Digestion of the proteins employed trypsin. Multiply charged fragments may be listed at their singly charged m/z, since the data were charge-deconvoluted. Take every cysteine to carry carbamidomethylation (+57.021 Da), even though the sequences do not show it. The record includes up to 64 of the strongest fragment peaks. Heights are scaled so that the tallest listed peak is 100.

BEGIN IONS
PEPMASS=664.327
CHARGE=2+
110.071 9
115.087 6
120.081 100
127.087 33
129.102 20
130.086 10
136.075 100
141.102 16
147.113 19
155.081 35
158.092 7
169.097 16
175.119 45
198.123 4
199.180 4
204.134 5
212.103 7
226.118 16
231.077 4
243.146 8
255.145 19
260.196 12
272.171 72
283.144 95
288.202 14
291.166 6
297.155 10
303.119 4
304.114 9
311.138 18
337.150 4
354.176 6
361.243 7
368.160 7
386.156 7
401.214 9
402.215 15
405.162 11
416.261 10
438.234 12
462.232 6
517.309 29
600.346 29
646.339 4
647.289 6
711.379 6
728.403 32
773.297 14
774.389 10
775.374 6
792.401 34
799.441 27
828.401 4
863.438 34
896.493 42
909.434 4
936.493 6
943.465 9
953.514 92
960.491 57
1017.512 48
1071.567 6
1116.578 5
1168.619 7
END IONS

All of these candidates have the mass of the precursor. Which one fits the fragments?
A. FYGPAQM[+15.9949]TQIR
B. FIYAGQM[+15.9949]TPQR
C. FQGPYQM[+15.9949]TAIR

Answer: A
Series b and y, matched ions: 10 for A, 1 for B and 2 for C.

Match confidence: high
Assigned peaks: imm. F at 120.08; imm. Y at 136.08; a2 at 283.14; y9-CH4SO at 953.51; y8 at 960.49; y9 at 1017.51; y1 at 175.12; y8-CH4SO at 896.49; int. GP at 155.08; y6 at 792.40; y7 at 863.44; int. GP-CO at 127.09; y6-CH4SO at 728.40; y5-CH4SO at 600.35; y4 at 517.31; y7-CH4SO at 799.44; b2 at 311.14; int. PA-CO at 141.10; int. PA at 169.10; int. GPA at 226.12; y2 at 288.20; y3 at 416.26; y6-H2O at 774.39; int. PAQ at 297.16; y8-NH3 at 943.47; b3 at 368.16; y1-NH3 at 158.09; int. GPAQ at 354.18; y6-NH3 at 775.37; y10-CH4SO at 1116.58; y5-H2O at 646.34